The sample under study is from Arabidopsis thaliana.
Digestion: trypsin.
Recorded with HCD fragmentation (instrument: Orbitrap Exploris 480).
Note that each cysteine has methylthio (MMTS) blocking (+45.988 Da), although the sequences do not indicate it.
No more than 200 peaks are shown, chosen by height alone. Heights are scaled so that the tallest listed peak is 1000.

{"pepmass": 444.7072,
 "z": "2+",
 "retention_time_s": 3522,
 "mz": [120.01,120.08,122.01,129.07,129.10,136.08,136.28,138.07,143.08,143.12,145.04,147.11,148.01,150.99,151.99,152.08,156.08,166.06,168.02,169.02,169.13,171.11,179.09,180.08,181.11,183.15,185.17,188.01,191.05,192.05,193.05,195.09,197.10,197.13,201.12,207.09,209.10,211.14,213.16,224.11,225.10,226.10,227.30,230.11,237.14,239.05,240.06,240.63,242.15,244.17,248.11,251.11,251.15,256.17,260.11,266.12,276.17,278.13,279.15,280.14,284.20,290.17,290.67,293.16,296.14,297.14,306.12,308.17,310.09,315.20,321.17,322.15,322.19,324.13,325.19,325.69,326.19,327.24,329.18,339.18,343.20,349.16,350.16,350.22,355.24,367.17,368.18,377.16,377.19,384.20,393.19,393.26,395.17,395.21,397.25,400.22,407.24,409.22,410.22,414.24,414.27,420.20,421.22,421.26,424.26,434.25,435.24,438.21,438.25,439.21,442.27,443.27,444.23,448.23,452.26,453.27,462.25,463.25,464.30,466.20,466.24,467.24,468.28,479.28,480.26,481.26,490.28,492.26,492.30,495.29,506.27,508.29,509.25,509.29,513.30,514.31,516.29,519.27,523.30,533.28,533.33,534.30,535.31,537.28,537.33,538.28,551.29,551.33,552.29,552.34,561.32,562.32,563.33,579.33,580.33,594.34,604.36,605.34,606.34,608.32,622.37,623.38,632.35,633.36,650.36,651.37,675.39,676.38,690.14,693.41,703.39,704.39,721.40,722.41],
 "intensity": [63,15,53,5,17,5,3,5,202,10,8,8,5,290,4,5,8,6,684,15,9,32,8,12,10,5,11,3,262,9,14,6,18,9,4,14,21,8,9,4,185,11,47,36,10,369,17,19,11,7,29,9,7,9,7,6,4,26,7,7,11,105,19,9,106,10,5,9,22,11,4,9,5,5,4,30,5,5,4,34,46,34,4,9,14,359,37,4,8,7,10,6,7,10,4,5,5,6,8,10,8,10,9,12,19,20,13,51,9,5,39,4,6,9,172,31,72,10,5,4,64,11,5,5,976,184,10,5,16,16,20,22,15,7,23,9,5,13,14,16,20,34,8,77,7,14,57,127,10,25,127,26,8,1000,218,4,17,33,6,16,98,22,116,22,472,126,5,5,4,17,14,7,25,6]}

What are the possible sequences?
HSAALVAAC (prob. 0.99)

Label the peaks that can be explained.
m/z 168.02: y1
m/z 239.05: y2
m/z 310.09: y3
m/z 225.10: b2
m/z 296.14: b3
m/z 367.17: b4
m/z 480.26: b5
m/z 240.63: b5^2
m/z 579.33: b6
m/z 290.17: b6^2
m/z 650.36: b7
m/z 325.69: b7^2
m/z 721.40: b8
m/z 207.09: b2-18
m/z 278.13: b3-18
m/z 349.16: b4-18
m/z 462.25: b5-18
m/z 561.32: b6-18
m/z 632.35: b7-18
m/z 703.39: b8-18
m/z 197.10: a2
m/z 339.18: a4
m/z 452.26: a5
m/z 551.33: a6
m/z 622.37: a7
m/z 693.41: a8
m/z 143.08: internal AA
m/z 143.12: internal VA-28
m/z 171.11: internal VA
m/z 185.17: internal LV-28
m/z 213.16: internal LV
m/z 230.11: internal SAA
m/z 242.15: internal VAA
m/z 256.17: internal AAL
m/z 284.20: internal ALV
m/z 343.20: internal SAAL
m/z 355.24: internal AALV
m/z 169.02: y1 M+1
m/z 226.10: b2 M+1
m/z 240.06: y2 M+1
m/z 290.67: b6^2 M+1
m/z 297.14: b3 M+1
m/z 326.19: b7^2 M+1
m/z 350.16: b4-18 M+1
m/z 368.18: b4 M+1
m/z 453.27: a5 M+1
m/z 463.25: b5-18 M+1
m/z 481.26: b5 M+1
m/z 552.34: a6 M+1
m/z 562.32: b6-18 M+1
m/z 580.33: b6 M+1
m/z 623.38: a7 M+1
m/z 633.36: b7-18 M+1
m/z 651.37: b7 M+1
m/z 704.39: b8-18 M+1
m/z 722.41: b8 M+1

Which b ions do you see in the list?
b2, b3, b4, b5, b6, b7 and b8.